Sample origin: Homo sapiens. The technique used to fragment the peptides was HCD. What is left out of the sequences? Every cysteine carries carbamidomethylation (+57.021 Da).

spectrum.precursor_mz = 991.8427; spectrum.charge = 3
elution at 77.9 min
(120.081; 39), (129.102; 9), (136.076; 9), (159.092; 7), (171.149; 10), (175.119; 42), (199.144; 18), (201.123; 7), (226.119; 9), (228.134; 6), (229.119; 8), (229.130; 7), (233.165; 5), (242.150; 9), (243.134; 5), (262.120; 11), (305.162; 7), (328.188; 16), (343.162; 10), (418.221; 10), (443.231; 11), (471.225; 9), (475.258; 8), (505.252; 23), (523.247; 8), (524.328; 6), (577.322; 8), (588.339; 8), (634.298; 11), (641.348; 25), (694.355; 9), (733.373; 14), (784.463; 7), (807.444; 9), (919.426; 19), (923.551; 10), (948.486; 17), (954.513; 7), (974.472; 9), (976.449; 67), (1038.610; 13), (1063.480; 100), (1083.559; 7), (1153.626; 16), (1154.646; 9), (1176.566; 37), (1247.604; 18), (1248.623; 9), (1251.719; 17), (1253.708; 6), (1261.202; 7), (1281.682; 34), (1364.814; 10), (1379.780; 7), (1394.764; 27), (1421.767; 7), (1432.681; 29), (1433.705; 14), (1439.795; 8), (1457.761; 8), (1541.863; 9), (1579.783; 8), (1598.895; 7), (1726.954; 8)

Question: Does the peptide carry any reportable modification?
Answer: Nope.

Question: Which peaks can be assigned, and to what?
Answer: 175.12 y1 +R; 418.22 y3 +GW; 505.25 y4 +S; 634.30 y5 +E; 733.37 y6 +V; 919.43 y8 +GE; 976.45 y9 +G; 1063.48 y10 +S; 1176.57 y11 +L; 1247.60 y12 +A; 1432.68 y15 +GGA; 199.14 b2 +VV; 328.19 b3 +E; 475.26 b4 +F; 588.34 b5 +I; 1038.61 b9; 1153.63 b10 +D; 577.32 b10++; 1281.68 b11 +Q; 641.35 b11++; 1394.76 b12 +L; 784.46 b7-H2O; 171.15 a2; 201.12 internal LS; 229.12 internal VE; 242.15 internal QL; 262.12 internal FGG; 343.16 internal VDQ; 120.08 immonium F; 159.09 immonium W

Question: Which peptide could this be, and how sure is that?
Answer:
* VVEFILTHVDQLFGGAALSGGEVESGWR - very high